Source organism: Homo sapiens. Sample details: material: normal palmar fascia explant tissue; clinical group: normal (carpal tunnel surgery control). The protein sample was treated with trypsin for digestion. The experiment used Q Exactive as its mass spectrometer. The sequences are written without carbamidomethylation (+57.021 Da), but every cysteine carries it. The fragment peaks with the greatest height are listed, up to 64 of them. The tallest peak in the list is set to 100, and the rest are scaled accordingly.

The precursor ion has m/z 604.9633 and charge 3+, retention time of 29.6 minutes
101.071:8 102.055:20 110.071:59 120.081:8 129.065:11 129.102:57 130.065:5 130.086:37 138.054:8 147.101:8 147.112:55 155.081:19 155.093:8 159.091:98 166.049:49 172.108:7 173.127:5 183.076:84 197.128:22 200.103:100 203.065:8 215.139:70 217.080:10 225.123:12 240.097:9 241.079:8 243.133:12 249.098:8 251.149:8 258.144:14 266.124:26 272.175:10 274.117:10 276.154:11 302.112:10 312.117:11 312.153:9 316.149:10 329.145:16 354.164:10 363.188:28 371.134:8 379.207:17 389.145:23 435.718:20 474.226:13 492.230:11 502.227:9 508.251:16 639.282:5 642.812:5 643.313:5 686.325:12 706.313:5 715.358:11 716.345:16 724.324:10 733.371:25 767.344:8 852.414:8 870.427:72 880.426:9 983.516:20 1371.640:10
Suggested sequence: AQELSDWIHQLESEK [99%]
Formula: C79H121N21O28
Error: -0.5 ppm
Intensity explained: 81%
Cleavages seen: 11 of 14
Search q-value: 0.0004
Order not shown by the fragments: A1-Q2, D6-W7, Q10-L11
Annotation: y1 = 147.112 | y2 = 276.154 | y3 = 363.188 | y4 = 492.230 | y6 = 733.371 | y7 = 870.427 | y7 2+ = 435.718 | y8 = 983.516 | y10 2+ = 642.812 | y11 = 1371.640 | y11 2+ = 686.325 | b2 = 200.103 | b3 = 329.145 | y1-H2O = 129.102 | y1-NH3 = 130.086 | y2-H2O = 258.144 | y6-H2O = 715.358 | y6-NH3 = 716.345 | y7-H2O = 852.414 | b2-NH3 = 183.076 | b3-NH3 = 312.117 | a2 = 172.108 | int(SD) = 203.065 | int(EL-CO) = 215.139 | int(ES) = 217.080 | int(EL-H2O) = 225.123 | int(EL) = 243.133 | int(IH) = 251.149 | int(HQ) = 266.124 | int(DW-CO) = 274.117 | int(DW) = 302.112 | int(LSD) = 316.149 | int(SDW-H2O) = 371.134 | int(IHQ) = 379.207 | int(SDW) = 389.145 | int(LSDW) = 502.227 | int(HQLE) = 508.251 | Q immonium = 101.071 | E immonium = 102.055 | H immonium = 110.071 | W immonium = 159.091 | y10 2+ iso1 = 643.313